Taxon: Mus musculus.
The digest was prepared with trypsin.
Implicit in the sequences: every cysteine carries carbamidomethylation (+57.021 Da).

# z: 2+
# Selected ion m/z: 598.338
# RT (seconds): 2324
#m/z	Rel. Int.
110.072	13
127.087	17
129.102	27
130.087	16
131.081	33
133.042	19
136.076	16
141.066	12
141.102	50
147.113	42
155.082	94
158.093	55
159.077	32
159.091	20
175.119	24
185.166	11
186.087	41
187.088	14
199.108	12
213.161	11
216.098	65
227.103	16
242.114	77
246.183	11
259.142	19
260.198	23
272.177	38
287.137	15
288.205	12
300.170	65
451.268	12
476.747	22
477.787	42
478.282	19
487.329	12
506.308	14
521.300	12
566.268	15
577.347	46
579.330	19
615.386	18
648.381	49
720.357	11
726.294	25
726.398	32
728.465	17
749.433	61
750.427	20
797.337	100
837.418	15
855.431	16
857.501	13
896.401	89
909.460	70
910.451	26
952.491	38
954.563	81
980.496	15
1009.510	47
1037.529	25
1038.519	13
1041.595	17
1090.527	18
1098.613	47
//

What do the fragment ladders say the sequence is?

The uncharged mass of the precursor at m/z 598.338 (2+) is 1194.661 Da.

Series: y; read from: C-terminus; start: water plus a proton (19.018):
y1 147.113: +128.095 = K
y2 260.198: +113.085 = L/I
y4 487.329: +227.131 = tentatively A + R, or L/I + N, or Q + V, order unknown
y5 615.386: +128.057 = Q
y6 728.465: +113.079 = L/I
y7 857.501: +129.036 = E
y8 954.563: +97.062 = P
y9 1041.595: +87.032 = S
y10 1098.613: +57.018 = G
From the final y ion to the whole peptide (MH+): 97.06 = P

b series from the N-terminal end, starting value H+ (1.007):
b2 155.082: +154.075 = tentatively G + P, order unknown
b3 242.114: +87.032 = S
b(n) 837.418: +595.304 = unidentified residues
From the last b ion to the whole peptide (MH+ - H2O): 340.24 = unidentified residues

b 837.418 plus y 487.329 differs from the neutral mass plus two protons by 128.07 = Q
b 837.418 plus y 260.198 differs from the neutral mass plus two protons by 99.06 = V

The spectrum is assigned to PGSPELQQVLK, calculated mass 1194.661 Da. Telling L from I takes more than these masses.

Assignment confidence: 0.99
Fragment matches: 155.082 (b2) | 954.563 (y8) | 242.114 (b3) | 1098.613 (y10) | 477.787 (y8 2+) | 147.113 (y1) | 129.102 (y1-H2O) | 260.198 (y2) | 615.386 (y5) | 127.087 (a2) | 728.465 (y6) | 1041.595 (y9) | 130.087 (y1-NH3) | 837.418 (b8) | 857.501 (y7) | 521.300 (y9 2+) | 487.329 (y4)